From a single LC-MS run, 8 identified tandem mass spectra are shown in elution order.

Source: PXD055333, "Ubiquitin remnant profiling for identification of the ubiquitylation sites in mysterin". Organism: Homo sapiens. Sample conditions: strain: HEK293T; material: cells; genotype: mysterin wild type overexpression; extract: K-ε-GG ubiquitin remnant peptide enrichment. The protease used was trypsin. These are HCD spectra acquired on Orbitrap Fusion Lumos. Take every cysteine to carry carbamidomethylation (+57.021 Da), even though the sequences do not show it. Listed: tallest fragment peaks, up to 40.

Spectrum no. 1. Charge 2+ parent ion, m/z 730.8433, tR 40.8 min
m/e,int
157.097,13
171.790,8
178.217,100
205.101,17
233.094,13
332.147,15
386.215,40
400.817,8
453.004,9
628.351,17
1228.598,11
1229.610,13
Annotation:
y(3) +PNR	386.22
y(4) +K[GG]	628.35
y(9)	1228.60
b(2) +TM	233.09
a(2)	205.10
y(9) isotope	1229.61
Candidates:
1. TMEDQDLK[GG]PNR (prob. 90%)
Modified residues: a diglycine remnant of ubiquitin on K8; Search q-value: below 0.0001; Neutral mass: 1459.672 Da

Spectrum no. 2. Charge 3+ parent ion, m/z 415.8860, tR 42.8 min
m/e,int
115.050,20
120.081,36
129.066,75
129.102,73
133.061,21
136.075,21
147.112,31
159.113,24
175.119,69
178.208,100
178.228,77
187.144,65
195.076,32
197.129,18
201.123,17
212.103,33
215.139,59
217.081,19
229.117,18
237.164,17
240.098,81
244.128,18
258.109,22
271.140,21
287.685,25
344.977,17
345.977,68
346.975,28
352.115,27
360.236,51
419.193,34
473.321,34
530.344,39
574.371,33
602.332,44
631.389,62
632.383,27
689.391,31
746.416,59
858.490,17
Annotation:
y(1) +R	175.12
y(3) +LK[GG]	530.34
y(4) +T	631.39
y(5) +D	746.42
b(2) +EQ	258.11
b(2)-H2O	240.10
Candidates:
1. EQELDTLK[GG]R (prob. 99%)
Modified residues: a diglycine remnant of ubiquitin on K8; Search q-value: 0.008; Neutral mass: 1244.636 Da

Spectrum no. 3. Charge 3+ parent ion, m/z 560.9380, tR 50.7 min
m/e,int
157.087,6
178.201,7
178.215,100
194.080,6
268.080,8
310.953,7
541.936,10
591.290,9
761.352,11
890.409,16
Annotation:
y(6)	761.35
y(7) +E	890.41
b(4)	591.29
Candidates:
1. K[GG]SNFSLEDFQHSK (prob. 90%)
Modified residues: a diglycine remnant of ubiquitin on K1; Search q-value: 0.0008; Neutral mass: 1679.792 Da

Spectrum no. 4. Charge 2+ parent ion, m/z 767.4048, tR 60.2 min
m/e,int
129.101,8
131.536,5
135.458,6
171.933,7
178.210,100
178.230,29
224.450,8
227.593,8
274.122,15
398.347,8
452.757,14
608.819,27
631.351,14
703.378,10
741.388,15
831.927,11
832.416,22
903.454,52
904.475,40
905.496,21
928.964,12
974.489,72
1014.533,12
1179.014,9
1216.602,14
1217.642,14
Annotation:
y(6)	703.38
y(7) +E	832.42
y(8) +A	903.45
y(9) +A	974.49
y(10)++ +K[GG]	608.82
b(5)	631.35
Candidates:
1. FGIK[GG]AAEEQLSAR (prob. 90%)
Modified residues: a diglycine remnant of ubiquitin on K4; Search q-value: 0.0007; Neutral mass: 1532.795 Da

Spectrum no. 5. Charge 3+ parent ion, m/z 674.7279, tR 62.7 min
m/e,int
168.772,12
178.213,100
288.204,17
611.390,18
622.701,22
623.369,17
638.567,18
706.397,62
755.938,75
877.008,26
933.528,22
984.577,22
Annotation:
y(9)	984.58
y(13)++	706.40
y(14)++ +V	755.94
y(15)++ +K[GG]	877.01
y(16)++ +L	933.53
y(16)+++	622.70
b(5)	611.39
Candidates:
1. GVLK[GG]VGQEIEVRPGIVSK (prob. 90%)
Modified residues: a diglycine remnant of ubiquitin on K4; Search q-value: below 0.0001; Neutral mass: 2021.162 Da

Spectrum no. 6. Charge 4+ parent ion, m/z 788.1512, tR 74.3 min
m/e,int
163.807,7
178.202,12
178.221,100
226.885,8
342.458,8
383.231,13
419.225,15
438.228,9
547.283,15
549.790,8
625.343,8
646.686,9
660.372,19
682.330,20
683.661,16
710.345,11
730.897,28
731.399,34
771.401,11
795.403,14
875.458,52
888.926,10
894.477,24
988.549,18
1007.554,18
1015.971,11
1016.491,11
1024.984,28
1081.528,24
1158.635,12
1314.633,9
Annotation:
y(4)	419.23
y(5) +Q	547.28
y(6) +L	660.37
y(8) +SQ	875.46
y(8)++	438.23
y(9) +L	988.55
y(11) +GL	1158.64
b(14)++	888.93
b(17)++ +SQG	1024.98
b(17)+++	683.66
b(18)++ +L	1081.53
y(7)-NH3	771.40
b(17)-H2O++	1015.97
Candidates:
1. FMK[GG]SQGLSQLYHNQSQGLLSQLQGQSK (prob. 90%)
Modified residues: a diglycine remnant of ubiquitin on K3; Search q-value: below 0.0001; Neutral mass: 3148.576 Da

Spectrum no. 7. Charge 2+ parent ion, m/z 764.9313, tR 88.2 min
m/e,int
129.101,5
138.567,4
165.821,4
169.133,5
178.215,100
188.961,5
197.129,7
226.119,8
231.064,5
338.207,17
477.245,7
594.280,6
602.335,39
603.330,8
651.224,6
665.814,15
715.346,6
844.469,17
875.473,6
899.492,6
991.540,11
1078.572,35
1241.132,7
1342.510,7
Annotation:
y(5)	602.34
y(6) +K[GG]	844.47
y(7) +F	991.54
y(8) +S	1078.57
b(3) +[Gln->pyro-Glu]-QLL	338.21
y(1)-H2O	129.10
a(2)	197.13
int. SFK[GG]	477.25
Candidates:
1. [Gln->pyro-Glu]-QLLLSFK[GG]PVMQK (prob. 90%)
Modified residues: cyclisation to pyroglutamate on the N-terminus and a diglycine remnant of ubiquitin on K7; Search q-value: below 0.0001; Neutral mass: 1527.848 Da

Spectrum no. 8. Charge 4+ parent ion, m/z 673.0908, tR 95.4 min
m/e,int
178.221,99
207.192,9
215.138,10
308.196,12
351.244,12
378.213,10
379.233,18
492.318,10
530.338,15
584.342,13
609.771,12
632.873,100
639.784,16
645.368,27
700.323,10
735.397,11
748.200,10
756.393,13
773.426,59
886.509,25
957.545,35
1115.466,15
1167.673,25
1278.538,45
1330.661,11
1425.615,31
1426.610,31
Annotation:
y(3) +LK[GG]R	530.34
y(4) +D	645.37
y(5) +Q	773.43
y(6) +I	886.51
y(7) +A	957.55
y(9) +PL	1167.67
y(9)++	584.34
y(10)++ +P	632.87
b(9)	1115.47
b(10) +Y	1278.54
b(10)++	639.78
b(11) +F	1425.62
y(5)-NH3	756.39
y(5)-H2O++	378.21
int. PPL	308.20
int. PPLA	379.23
int. PPLAI	492.32
b(11) isotope	1426.61
Candidates:
1. FSEAEHWLDYFPPLAIQDLK[GG]R (prob. 90%)
Modified residues: a diglycine remnant of ubiquitin on K20; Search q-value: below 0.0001; Neutral mass: 2688.334 Da